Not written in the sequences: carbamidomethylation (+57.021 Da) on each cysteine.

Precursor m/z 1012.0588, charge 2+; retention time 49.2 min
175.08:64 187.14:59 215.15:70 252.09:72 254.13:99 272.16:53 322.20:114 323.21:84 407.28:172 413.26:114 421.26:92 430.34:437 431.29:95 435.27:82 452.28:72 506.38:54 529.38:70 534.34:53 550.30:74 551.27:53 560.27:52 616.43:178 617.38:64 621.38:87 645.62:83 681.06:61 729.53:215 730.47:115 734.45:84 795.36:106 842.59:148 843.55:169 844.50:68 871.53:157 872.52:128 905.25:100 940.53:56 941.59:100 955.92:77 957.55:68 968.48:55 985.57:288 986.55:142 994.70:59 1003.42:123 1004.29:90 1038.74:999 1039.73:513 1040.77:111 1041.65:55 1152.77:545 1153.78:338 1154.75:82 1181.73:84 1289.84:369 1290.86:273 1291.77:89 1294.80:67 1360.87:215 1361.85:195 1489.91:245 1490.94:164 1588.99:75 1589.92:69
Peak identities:
175.08: y1
187.14: a2
254.13: b3-H2O
272.16: b3
407.28: a4
413.26: y4-NH3
430.34: y4
431.29: y4 isotope
435.27: b4
506.38: a5
529.38: y5
534.34: b5
616.43: y6
617.38: y6 isotope
645.62: y12 2+
681.06: y13 2+
729.53: y7
730.47: y7 isotope
734.45: b7
795.36: y15 2+
842.59: y8
843.55: a8
871.53: b8
905.25: y17 2+
941.59: y9
957.55: a9
968.48: b9-NH3
985.57: b9
986.55: b9 isotope
1003.42: p-H2O 2+
1038.74: y10
1039.73: y10 isotope
1152.77: y11
1153.78: y11 isotope
1181.73: b11
1289.84: y12
1290.86: y12 isotope
1294.80: b12
1360.87: y13
1361.85: y13 isotope
1489.91: y14
1490.94: y14 isotope
1588.99: y15
1589.92: y15 isotope
Sequence: ITGYVEAHNPVILSVPTGR
Match probability: 99%
Modifications: none
Calculated mass: 2022.0898 Da
Mass error: +6.5 ppm
Share of listed intensity explained: 83%
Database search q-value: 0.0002
Protein's organism: Trypanosoma brucei

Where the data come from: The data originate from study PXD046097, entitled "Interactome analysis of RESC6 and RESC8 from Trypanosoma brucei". Organism of origin: Trypanosoma brucei. The study asks how the organizer protein RESC14 shapes protein interactions within the RNA editing substrate binding complex in Trypanosoma brucei mitochondria. RESC6 and RESC8 were TurboID-tagged in a RESC14 RNAi background, biotinylated mitochondrial proteins were pulled down with streptavidin, and the parental 29-13 cells served as the negative control. Recorded for this sample: strain: procyclic form 29-13; material: mitochondrial extract; extract: streptavidin pulldown of biotinylated proteins; genotype: RESC8-TurboID, RESC14 RNAi. Proteins were subjected to digestion with trypsin. Setup: Orbitrap Fusion Lumos, HCD. Fragment m/z values are accurate only to about 0.5.